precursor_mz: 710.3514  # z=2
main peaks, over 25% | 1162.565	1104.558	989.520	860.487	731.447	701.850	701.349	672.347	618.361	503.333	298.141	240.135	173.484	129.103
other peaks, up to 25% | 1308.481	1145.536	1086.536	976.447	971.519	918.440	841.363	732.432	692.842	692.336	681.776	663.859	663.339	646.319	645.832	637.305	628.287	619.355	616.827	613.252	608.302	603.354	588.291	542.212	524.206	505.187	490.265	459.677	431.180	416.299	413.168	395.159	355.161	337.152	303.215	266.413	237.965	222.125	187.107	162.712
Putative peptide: EK(+58.01)DEEIDSIRK
ID confidence: 75%
Alternatives: anything else (25%)
Precursor neutral mass: 1418.688 Da
Assignments: y1-H2O = 129.103; b2-H2O = 298.141; y2 = 303.215; b3-H2O = 413.168; y3 = 416.299; b3 = 431.180; y4 = 503.333; b4-H2O = 542.212; y5 = 618.361; b10-H2O++ = 628.287; b10++ = 637.305; y10++ = 645.832; precursor-H2O++ = 701.349; precursor-NH3++ = 701.850; y6 = 731.447; y7 = 860.487; y8-H2O = 971.519; y8 = 989.520; y9-H2O = 1086.536; y9 = 1104.558

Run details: In terms of species, the sample is from Mytilus edulis. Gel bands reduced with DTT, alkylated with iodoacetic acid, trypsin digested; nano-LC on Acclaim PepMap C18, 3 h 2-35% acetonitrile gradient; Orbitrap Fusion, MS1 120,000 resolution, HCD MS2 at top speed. The proteins underwent trypsin digestion. The instrument was Orbitrap Fusion.